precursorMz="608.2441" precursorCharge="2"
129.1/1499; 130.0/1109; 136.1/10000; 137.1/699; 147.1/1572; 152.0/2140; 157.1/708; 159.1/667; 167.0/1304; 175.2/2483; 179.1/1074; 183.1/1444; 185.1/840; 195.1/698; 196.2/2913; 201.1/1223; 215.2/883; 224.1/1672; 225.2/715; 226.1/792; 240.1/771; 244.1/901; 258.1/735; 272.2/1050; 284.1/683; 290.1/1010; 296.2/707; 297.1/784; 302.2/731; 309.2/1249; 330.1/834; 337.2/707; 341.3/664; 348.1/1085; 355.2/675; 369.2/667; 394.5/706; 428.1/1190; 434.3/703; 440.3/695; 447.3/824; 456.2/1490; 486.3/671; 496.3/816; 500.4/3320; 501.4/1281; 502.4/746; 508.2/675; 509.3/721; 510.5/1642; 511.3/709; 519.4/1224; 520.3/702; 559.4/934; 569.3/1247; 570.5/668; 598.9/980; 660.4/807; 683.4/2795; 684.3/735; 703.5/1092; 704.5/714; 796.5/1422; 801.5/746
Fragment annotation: 175.2 [y1 +R], 290.1 [y2 +D], 500.4 [y4 +PL], 496.3 [y8²⁺], 157.1 [y1-H2O], 272.2 [y2-H2O], 569.3 [y5-H3PO4], 683.4 [y6-H3PO4], 796.5 [y7-H3PO4], 224.1 [b3-H3PO4], 337.2 [b4-H3PO4], 559.4 [parent-H3PO4²⁺], 501.4 [y4 13C], 684.3 [y6-H3PO4 13C]
Peptide candidates: {"GS(ph)PLNS(ph)PLDR": "99%"}
Modified residues: phosphorylation on S2 and phosphorylation on S6 | Monoisotopic mass: 1214.4734 Da | Mass error: +0.2 ppm | Explained intensity: 26% | Protein: Protein phosphatase 1 regulatory subunit 29 (Elfn2, Q68FM6) | Stretches of unproven order: G1-S2, P3-S6, P7-L8

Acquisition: Sample origin: Mus musculus. MS used: Orbitrap Fusion Lumos. Expect fragment mass errors of up to 0.5 m/z.